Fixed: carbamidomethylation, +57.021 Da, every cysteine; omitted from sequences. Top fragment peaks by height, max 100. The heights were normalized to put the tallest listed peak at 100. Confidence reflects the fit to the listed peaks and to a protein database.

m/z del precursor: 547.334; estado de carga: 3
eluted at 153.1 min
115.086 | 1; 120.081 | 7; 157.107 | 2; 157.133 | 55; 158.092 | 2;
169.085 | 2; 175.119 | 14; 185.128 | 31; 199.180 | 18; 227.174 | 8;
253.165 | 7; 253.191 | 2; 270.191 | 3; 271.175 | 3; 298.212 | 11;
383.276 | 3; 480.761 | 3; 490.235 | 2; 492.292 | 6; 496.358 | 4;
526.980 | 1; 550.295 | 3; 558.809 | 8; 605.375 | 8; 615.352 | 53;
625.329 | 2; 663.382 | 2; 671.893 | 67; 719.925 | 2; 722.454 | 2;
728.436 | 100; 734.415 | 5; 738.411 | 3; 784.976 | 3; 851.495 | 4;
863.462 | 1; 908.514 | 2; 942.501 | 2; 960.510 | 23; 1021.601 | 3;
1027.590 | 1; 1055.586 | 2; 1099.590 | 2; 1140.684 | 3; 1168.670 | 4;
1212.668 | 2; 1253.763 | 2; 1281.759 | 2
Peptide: ALLILRPEELGFLR
Reliability: firm
Lower-ranked matches: none found
Mods: none
Calculated monoisotopic mass: 1638.9821 Da
Cleavages seen: 11 of 13
Taxon: Mus musculus
Termini: one end was not made by the enzyme
Order not shown by the fragments: G11-L13
Marked peaks: 120.081: immonium F, 157.107: y1-H2O, 157.133: a2, 158.092: y1-NH3, 175.119: y1, 185.128: b2, 199.180: LL-CO internal, 227.174: LL internal, 270.191: y2-H2O, 271.175: y2-NH3, 298.212: b3, 383.276: ILR internal, 480.761: y8++, 492.292: y4, 496.358: LILR internal, 550.295: y9-NH3++, 558.809: y9++, 605.375: y5, 615.352: y10++, 663.382: y11-NH3++, 671.893: y11++, 719.925: y12-NH3++, 728.436: y12++, 734.415: y6, 784.976: y13++, 863.462: y7, 942.501: y8-H2O, 960.510: y8, 1099.590: y9-NH3, 1212.668: y10-NH3

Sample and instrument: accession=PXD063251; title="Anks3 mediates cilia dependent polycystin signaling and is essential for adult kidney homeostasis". The sample originates from Mus musculus. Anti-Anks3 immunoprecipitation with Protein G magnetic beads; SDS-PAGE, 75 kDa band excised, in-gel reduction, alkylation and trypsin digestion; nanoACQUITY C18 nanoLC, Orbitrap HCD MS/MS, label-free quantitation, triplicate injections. Sample conditions: strain: Pkd1 flox/flox; Pax8rtTA; TetOCre; material: primary kidney cell culture; extract: anti-Anks3 immunoprecipitate, 75 kDa gel band. Proteins were digested with trypsin. MS/MS acquired on Q Exactive Plus.